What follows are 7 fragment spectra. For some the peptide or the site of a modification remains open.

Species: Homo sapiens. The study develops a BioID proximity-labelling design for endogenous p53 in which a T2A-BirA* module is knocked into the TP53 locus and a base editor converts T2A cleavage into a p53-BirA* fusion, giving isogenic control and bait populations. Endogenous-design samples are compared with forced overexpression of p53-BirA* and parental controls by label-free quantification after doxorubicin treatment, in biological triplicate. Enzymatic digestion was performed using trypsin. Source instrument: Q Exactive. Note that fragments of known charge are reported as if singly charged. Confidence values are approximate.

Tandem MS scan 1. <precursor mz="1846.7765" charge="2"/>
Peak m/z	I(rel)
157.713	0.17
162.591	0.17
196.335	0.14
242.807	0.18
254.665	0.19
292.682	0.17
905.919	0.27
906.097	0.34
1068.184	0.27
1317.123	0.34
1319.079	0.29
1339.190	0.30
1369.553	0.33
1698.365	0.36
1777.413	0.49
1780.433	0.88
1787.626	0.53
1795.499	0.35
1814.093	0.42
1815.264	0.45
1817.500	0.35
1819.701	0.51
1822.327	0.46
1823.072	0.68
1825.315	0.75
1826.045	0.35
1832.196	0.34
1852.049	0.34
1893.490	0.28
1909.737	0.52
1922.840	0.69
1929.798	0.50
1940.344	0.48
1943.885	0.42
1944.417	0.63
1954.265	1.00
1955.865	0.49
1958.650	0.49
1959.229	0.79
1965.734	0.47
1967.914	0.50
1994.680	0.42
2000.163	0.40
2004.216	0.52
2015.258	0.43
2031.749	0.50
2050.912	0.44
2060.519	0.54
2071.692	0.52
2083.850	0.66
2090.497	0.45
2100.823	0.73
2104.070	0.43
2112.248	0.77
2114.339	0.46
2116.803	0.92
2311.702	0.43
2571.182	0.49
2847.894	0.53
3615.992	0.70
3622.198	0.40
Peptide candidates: no reliable match

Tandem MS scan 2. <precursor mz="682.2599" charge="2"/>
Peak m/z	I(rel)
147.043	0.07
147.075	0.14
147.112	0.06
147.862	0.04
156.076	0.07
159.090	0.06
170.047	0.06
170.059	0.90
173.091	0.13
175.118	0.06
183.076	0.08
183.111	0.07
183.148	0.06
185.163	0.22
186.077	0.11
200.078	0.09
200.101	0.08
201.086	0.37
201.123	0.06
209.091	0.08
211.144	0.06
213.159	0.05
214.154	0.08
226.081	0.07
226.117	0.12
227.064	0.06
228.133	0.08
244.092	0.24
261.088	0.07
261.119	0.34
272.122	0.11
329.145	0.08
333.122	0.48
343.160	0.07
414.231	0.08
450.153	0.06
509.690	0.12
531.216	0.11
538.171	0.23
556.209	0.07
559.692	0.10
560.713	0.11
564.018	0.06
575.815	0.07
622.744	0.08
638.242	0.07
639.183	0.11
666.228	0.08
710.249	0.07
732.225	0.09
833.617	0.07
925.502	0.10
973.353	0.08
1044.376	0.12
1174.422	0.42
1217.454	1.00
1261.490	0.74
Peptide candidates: unidentified

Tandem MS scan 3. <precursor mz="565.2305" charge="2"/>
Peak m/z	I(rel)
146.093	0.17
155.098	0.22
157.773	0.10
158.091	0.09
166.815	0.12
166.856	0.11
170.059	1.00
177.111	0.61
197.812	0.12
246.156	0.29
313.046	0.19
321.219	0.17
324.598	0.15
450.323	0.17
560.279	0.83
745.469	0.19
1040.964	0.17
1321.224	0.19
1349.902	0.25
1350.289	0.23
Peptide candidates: no reliable match

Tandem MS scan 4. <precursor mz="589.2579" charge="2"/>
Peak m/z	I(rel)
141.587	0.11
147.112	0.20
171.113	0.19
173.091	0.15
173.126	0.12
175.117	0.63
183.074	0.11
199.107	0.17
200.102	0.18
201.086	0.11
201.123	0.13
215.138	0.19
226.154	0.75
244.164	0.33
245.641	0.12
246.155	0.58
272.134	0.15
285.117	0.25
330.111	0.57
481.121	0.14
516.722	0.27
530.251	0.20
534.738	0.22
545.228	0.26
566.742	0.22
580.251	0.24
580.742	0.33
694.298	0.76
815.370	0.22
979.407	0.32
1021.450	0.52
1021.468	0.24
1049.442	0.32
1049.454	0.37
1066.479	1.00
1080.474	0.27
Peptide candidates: unassigned

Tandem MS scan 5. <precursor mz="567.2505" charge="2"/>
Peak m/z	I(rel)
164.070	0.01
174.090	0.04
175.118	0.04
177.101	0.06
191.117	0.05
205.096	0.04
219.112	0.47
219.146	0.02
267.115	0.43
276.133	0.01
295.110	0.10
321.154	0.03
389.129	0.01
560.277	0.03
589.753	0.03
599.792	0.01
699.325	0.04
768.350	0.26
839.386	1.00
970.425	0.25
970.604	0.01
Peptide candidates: no reliable match

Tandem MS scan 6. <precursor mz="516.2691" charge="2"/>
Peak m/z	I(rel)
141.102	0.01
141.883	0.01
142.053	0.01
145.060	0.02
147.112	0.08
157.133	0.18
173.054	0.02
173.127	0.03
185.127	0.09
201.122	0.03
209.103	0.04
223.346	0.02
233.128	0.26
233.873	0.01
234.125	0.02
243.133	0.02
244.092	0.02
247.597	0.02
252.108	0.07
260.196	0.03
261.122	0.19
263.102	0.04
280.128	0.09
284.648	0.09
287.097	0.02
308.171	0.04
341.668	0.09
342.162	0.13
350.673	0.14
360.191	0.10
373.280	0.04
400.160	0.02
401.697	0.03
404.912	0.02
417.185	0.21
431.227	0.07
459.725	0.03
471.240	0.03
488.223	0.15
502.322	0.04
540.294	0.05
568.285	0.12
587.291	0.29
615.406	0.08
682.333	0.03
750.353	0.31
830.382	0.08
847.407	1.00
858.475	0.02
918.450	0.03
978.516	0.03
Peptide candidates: no peptide assigned

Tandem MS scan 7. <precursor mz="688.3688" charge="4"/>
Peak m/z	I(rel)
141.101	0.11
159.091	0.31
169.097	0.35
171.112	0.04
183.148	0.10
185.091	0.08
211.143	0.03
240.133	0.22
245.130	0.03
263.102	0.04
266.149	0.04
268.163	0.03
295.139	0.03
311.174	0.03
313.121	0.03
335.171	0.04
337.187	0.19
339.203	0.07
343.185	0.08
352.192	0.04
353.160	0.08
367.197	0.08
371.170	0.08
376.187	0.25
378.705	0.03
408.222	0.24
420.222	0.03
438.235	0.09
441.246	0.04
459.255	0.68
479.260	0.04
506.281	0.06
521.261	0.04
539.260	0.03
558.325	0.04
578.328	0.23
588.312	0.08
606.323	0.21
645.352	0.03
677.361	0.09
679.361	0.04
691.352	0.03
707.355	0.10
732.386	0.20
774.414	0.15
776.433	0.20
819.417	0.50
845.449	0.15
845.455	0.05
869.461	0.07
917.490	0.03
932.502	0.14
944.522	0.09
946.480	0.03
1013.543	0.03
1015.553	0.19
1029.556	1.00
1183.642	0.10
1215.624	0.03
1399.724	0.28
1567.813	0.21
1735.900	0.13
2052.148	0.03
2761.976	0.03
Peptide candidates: no reliable match